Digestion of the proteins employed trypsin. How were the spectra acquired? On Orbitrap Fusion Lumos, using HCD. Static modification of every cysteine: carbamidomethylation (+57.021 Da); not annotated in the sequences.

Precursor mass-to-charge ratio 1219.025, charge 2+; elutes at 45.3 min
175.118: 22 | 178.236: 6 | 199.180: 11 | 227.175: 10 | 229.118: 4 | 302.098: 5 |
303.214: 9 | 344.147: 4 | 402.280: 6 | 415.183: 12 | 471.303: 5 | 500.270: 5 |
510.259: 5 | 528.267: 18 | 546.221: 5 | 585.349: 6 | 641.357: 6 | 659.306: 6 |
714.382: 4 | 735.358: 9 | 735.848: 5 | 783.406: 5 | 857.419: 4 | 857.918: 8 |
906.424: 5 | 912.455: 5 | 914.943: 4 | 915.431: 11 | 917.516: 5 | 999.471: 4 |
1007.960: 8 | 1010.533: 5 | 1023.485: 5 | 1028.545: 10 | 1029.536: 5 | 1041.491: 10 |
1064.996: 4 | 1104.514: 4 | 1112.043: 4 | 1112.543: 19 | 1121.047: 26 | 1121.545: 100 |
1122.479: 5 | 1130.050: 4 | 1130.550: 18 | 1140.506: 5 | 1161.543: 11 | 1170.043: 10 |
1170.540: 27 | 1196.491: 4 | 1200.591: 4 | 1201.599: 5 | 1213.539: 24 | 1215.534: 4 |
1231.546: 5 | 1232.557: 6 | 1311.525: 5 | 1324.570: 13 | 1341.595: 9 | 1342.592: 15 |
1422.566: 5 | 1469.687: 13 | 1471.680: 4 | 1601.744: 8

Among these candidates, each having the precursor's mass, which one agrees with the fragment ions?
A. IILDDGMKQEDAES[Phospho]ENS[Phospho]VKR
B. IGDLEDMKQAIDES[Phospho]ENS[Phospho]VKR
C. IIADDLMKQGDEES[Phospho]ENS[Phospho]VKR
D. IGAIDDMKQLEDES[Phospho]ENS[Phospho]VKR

C fits best. The number of matched b and y ions is 4 for A, 4 for B, 8 for C and 3 for D.

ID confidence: 99%
Fragment matches: 175.118 y1, 199.180 a2, 227.175 b2, 302.098 ADD internal, 303.214 y2, 344.147 DDL internal, 402.280 y3, 415.183 IADD internal, 471.303 y4-H3PO4, 500.270 a5, 510.259 b5-H2O, 528.267 b5, 585.349 y5-H3PO4, 641.357 b6, 714.382 y6-H3PO4, 1010.533 b9-H2O, 1028.545 b9, 1170.043 parent-H3PO4 2+, 1170.540 parent-H3PO4 2+ isotope, 1200.591 b11, 1201.599 b11 isotope, 1311.525 y11-H3PO4